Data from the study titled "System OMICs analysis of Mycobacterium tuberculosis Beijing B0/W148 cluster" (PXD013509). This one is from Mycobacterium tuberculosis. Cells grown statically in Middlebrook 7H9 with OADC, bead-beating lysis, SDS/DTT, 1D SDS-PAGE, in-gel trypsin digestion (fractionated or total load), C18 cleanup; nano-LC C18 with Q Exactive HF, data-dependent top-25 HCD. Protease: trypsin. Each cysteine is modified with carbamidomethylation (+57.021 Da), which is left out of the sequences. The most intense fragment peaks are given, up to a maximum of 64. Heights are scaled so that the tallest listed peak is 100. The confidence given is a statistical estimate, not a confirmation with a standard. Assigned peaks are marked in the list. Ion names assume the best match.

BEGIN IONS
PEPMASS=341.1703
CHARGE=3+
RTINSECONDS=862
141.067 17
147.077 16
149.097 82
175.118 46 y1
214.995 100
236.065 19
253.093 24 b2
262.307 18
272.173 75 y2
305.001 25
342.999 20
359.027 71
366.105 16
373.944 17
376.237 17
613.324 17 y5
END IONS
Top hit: DHGVGFHPR
Certainty: high
PTMs: none | Formula: C45H64N16O12 | Monoisotopic mass: 1020.4890 Da | Precursor mass error: +0.1 ppm | Bonds covered: 4 of 8 | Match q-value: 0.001